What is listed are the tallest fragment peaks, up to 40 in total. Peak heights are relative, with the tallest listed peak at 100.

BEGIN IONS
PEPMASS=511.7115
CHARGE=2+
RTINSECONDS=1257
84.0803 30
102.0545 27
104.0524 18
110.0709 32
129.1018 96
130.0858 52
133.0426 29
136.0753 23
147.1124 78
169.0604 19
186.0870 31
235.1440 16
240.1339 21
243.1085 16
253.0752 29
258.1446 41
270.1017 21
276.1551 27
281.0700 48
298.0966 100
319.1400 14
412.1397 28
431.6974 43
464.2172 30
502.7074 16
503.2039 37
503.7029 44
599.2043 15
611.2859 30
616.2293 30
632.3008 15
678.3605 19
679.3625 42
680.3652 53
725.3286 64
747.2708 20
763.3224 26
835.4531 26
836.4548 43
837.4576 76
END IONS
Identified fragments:
147.1124  y1 +K
276.1551  y2 +E
464.2172  y4 +GM
611.2859  y5 +F
725.3286  y6 +N
431.6974  y7++ +H
298.0966  b2 +C(cam)H
412.1397  b3 +N
616.2293  b5 +FG
747.2708  b6 +M
129.1018  y1-H2O
130.0858  y1-NH3
258.1446  y2-H2O
599.2043  b5-NH3
133.0426  a1
270.1017  a2
502.7074  precursor-H2O++
503.2039  precursor-NH3++
319.1400  int. NFG
84.0803  immonium K-NH3
102.0545  immonium E
104.0524  immonium M
110.0709  immonium H
503.7029  precursor-NH3++ M+1
Interpretation: C(cam)HNFGMEK
Estimated confidence: 99%
Modified residues: carbamidomethylation on C1; Theoretical neutral mass: 1021.4110 Da; Precursor error: -2.5 ppm; Explained intensity: 65%; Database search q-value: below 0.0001; Stretches of unproven order: none

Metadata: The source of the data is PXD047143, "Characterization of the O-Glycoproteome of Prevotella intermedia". Origin (species): Prevotella intermedia ATCC 25611 = DSM 20706. Sample conditions: strain: ATCC 25611. Protease used: trypsin. MS used: Orbitrap Fusion Lumos.